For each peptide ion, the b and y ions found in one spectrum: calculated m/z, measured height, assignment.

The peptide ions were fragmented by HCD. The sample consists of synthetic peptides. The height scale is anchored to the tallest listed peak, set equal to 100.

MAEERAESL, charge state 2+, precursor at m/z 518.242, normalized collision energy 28
132.102	13	y1
203.085	36	b2
219.134	28	y2
332.127	5	b3
409.179	6	b7^2+
452.695	6	b8^2+
575.315	8	y5
617.271	4	b5
688.308	5	b6
704.357	27	y6
817.351	37	b7
833.400	100	y7
904.437	97	y8

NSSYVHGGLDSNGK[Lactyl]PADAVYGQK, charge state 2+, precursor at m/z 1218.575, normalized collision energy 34
147.113	14	y1
202.082	17	b2
275.171	11	y2
289.114	11	b3
332.193	57	y3
452.178	15	b4
495.256	100	y4
551.246	10	b5
594.325	19	y5
665.362	32	y6
688.305	21	b6
745.326	15	b7
948.479	93	y9
1030.459	11	b10
1231.534	18	b12
1288.555	30	b13
1406.691	16	y13
1488.671	36	b14
1885.904	15	y18

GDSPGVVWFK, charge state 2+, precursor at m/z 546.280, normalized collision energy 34
147.113	33	y1
173.056	27	b2
260.088	11	b3
294.181	44	y2
416.739	100	y7^2+
460.255	4	y8^2+
480.261	53	y3
513.230	2	b6
579.329	44	y4
678.397	22	y5
735.419	87	y6
832.472	50	y7
919.504	8	y8

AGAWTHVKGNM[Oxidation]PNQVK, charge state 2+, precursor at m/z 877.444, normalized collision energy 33
129.066	17	b2
147.113	32	y1
200.103	100	b3
374.240	19	y3
452.221	12	y8^2+
487.230	10	b5
585.336	25	y5
624.289	33	b6
690.828	46	b13^2+
723.357	13	b7
1266.605	12	b12
1380.648	34	b13